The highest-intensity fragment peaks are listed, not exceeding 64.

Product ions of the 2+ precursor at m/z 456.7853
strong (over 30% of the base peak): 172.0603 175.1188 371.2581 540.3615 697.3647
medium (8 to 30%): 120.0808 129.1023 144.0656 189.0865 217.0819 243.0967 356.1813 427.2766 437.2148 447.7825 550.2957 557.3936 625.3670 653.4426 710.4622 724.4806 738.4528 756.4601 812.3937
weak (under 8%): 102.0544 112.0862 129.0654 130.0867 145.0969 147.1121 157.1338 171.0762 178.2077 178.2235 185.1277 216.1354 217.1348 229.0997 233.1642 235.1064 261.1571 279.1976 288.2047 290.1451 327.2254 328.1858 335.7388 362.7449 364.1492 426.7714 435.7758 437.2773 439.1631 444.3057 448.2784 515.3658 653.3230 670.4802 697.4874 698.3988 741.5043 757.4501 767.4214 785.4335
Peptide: [+42.0106]-EALIRLR
Confidence: probable
Calculated monoisotopic mass: 911.5553 Da | Matched intensity: 65% | Order taken from the database: none
Interpreted peaks: 102.0544 imm(E) | 112.0862 imm(R-NH3) | 144.0656 a1 | 157.1338 internal AL-CO | 172.0603 b1 | 175.1188 y1 | 185.1277 internal AL | 243.0967 b2 | 279.1976 y4(2+) | 288.2047 y2 | 327.2254 y5-NH3(2+) | 328.1858 a3 | 335.7388 y5(2+) | 356.1813 b3 | 362.7449 y6-NH3(2+) | 371.2581 y6(2+) | 427.2766 y3-NH3 | 444.3057 y3 | 447.7825 parent-H2O(2+) | 448.2784 parent-NH3(2+) | 540.3615 y4-NH3 | 557.3936 y4 | 625.3670 b5 | 653.4426 y5-NH3 | 670.4802 y5 | 724.4806 y6-NH3 | 738.4528 b6 | 741.5043 y6

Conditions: Sample details: run type: standard; material: synthetic tryptic peptide pool. Peptides were fragmented with HCD and the spectra were recorded on Orbitrap Fusion ETD. Source: synthetic peptides.